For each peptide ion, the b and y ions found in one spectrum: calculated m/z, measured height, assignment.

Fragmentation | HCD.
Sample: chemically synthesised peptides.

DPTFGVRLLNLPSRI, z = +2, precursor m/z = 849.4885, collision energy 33
213.0870,0.4%(b2+) 288.2030,0.2%(y2+) 314.1347,0.8%(b3+) 461.2031,0.1%(b4+) 472.2878,1.5%(y4+) 500.2847,0.1%(b9++)
518.2245,0.3%(b5+) 541.3456,0.1%(y9++) 557.3062,0.2%(b10++) 585.3719,0.5%(y5+) 590.8799,0.1%(y10++) 613.8482,0.1%(b11++)
617.2930,0.2%(b6+) 619.3906,0.4%(y11++) 692.9248,0.7%(y12++) 699.4148,0.7%(y6+) 743.4487,1.0%(y13++) 773.3940,0.2%(b7+)
783.9412,2.8%(b14++) 791.9750,100.0%(y14++) 812.4988,0.9%(y7+) 886.4781,0.1%(b8+) 925.5829,0.9%(y8+) 999.5622,0.3%(b9+)
1113.6051,0.4%(b10+) 1226.6892,0.9%(b11+) 1410.7739,0.1%(b13+)

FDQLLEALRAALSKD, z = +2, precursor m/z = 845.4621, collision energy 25
262.1397,45.4%(y2+) 349.1718,63.0%(y3+) 391.1612,41.7%(b3+) 462.2558,25.1%(y4+) 504.2453,43.3%(b4+) 533.2930,12.9%(y5+)
604.3301,16.3%(y6+) 614.8379,8.0%(b11++) 617.3293,16.2%(b5+) 714.4145,100.0%(y13++) 746.3719,15.3%(b6+) 760.4312,19.1%(y7+)
771.9279,23.3%(y14++) 778.9434,19.5%(b14++) 817.4091,38.7%(b7+) 873.5153,14.8%(y8+) 944.5524,38.1%(y9+) 1073.5950,48.6%(y10+)
1086.5942,16.9%(b9+) 1157.6313,11.1%(b10+) 1186.6790,47.3%(y11+) 1228.6685,26.7%(b11+) 1299.7631,9.8%(y12+) 1341.7526,55.6%(b12+)
1428.7845,31.8%(b13+)

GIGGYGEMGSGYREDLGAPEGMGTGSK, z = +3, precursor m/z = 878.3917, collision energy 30
147.1128,7.4%(y1+) 171.1128,29.7%(b2+) 228.1343,11.6%(b3+) 234.1448,3.5%(y2+) 285.1557,12.5%(b4+) 291.1663,8.8%(y3+)
392.2140,9.9%(y4+) 432.2000,28.7%(y9++) 448.2191,6.2%(b5+) 449.2354,20.2%(y5+) 580.2759,5.1%(y6+) 637.2974,26.4%(y7+)
752.8566,8.3%(y15++) 765.3199,12.7%(b15++) 765.3236,12.7%(b8+) 766.3400,13.6%(y8+) 834.3883,6.5%(y16++) 862.8990,13.1%(y17++)
863.3928,100.0%(y9+) 906.4150,18.5%(y18++) 934.4176,11.6%(b19++) 934.4299,11.6%(y10+) 934.9258,58.0%(y19++) 991.4513,22.8%(y11+)
1000.4460,52.0%(y20++) 1064.9673,20.3%(y21++) 1093.4780,97.7%(y22++) 1104.5354,13.5%(y12+) 1175.0098,17.9%(y23++) 1203.5205,8.8%(y24++)
1232.0312,52.9%(y25++)

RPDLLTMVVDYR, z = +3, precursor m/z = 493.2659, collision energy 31
175.1190,8.7%(y1+) 338.1823,100.0%(y2+) 369.1881,11.3%(b3+) 453.2092,12.4%(y3+) 482.2722,37.4%(b4+) 552.2776,54.4%(y4+)
595.3562,28.5%(b5+) 651.3461,37.0%(y5+) 696.4039,37.8%(b6+) 782.3865,7.7%(y6+) 827.4444,33.4%(b7+) 883.4342,9.1%(y7+)

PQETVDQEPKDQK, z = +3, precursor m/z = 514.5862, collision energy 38
147.1128,69.1%(y1+) 226.1186,100.0%(b2+) 275.1714,43.0%(y2+) 355.1612,44.4%(b3+) 390.1983,29.4%(y3+) 456.2089,25.3%(b4+)
518.2933,22.0%(y4+) 615.3461,83.0%(y5+) 634.2937,23.6%(b11++) 670.3043,19.2%(b6+)

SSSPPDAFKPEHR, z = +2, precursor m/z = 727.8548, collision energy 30
175.0713,1.8%(b2+) 175.1190,7.5%(y1+) 262.1034,1.6%(b3+) 312.1779,15.4%(y2+) 500.2540,2.7%(y8++) 538.2732,22.0%(y4+)
548.7803,14.4%(y9++) 597.3067,100.0%(y10++) 640.8228,19.0%(y11++) 642.2729,2.9%(b7+) 666.3682,7.5%(y5+) 684.3387,2.4%(y12++)
789.3414,2.0%(b8+) 813.4366,7.7%(y6+) 884.4737,9.0%(y7+) 999.5007,2.8%(y8+) 1096.5535,19.0%(y9+) 1143.5317,3.1%(b11+)
1193.6062,6.1%(y10+) 1280.5906,1.8%(b12+)

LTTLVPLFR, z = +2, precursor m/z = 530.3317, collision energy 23
175.1190,17.2%(y1+) 215.1390,32.3%(b2+) 528.3392,18.0%(b5+) 532.3242,100.0%(y4+) 631.3926,34.1%(y5+) 744.4767,13.4%(y6+)
845.5244,54.2%(y7+)